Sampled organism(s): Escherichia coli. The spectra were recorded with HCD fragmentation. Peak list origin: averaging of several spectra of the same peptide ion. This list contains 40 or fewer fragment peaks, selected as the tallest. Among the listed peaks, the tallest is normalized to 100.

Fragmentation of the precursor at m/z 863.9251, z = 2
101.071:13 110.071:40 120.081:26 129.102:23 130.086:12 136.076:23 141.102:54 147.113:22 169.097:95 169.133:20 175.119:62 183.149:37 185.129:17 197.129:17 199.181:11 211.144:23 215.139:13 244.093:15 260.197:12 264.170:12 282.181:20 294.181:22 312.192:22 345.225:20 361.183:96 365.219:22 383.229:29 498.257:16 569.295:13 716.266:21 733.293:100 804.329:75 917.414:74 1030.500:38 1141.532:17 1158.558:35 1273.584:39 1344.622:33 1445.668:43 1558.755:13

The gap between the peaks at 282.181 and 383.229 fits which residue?
A residue mass of 101.048, that of threonine (T), matches the observed gap of 101.048.

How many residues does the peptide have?
Residue count: 16.

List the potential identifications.
APITADQLLAPC[+57.0215]DGER
Reliability: high, 99%

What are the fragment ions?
{"y1": 175.119, "y3": 361.183, "y6": 733.293, "y7": 804.329, "y8": 917.414, "y9": 1030.500, "y10": 1158.558, "y11": 1273.584, "y12": 1344.622, "y13": 1445.668, "y14": 1558.755, "b2": 169.097, "b3": 282.181, "b4": 383.229, "b6": 569.295, "y6-17": 716.266, "y10-17": 1141.532, "b3-18": 264.170, "b4-18": 365.219, "a2": 141.102, "internal-PI-28": 183.149, "internal-LA": 185.129, "internal-IT-18": 197.129, "internal-PI": 211.144, "internal-IT": 215.139, "internal-DQ": 244.093, "internal-PIT-18": 294.181, "internal-PIT": 312.192, "internal-PITAD": 498.257, "Q immonium": 101.071}

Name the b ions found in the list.
b2, b3, b4 and b6.

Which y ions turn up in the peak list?
y1, y3, y6, y7, y8, y9, y10, y11, y12, y13 and y14.

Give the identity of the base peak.
m/z 733.293, ion y6, the last 6 residues (PCDGER), charge 1+.